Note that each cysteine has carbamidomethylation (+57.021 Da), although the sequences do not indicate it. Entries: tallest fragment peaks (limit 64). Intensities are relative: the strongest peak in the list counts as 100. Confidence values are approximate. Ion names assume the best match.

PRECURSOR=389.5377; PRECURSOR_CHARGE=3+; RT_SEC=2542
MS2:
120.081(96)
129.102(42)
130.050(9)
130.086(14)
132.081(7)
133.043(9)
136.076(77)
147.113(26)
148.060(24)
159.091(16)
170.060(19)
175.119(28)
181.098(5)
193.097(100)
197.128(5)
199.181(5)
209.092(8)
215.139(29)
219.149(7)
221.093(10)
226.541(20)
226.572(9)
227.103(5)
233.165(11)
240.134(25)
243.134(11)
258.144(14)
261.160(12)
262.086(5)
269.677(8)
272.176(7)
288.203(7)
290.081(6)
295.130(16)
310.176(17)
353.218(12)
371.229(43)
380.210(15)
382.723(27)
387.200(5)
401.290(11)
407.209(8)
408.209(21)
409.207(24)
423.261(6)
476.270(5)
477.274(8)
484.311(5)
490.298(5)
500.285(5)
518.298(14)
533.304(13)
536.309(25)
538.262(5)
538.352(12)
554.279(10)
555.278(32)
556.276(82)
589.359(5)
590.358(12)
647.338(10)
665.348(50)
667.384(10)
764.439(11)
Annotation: {"175.119": "y1", "288.203": "y2", "401.290": "y3", "538.352": "y4", "269.677": "y4++", "667.384": "y5", "764.439": "y6", "382.723": "y6++", "290.081": "b2", "261.160": "y4-NH3++", "133.043": "a1", "262.086": "a2"}
Matches:
1. CEIPEHLLR (0.90)
Chemical formula: C50H83N15O15S; Calculated mass: 1165.5914 Da; Share of listed intensity explained: 12%; Bonds covered: 7 of 8; Protein: Probable glycine dehydrogenase (decarboxylating) subunit 2 (gcvPB, H9UCE6); Protein's organism: Fervidobacterium pennivorans; Neutral mass: 1165.591 Da

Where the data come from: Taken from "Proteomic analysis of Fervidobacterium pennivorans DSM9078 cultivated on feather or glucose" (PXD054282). This one is from Fervidobacterium pennivorans DSM 9078. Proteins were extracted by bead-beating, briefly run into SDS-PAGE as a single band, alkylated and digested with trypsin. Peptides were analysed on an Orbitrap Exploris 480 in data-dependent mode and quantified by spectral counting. Experimental condition: strain: DSM 9078; genome: CP003260. The proteins were cleaved with trypsin. Measurements were performed with Orbitrap Exploris 480 as the instrument.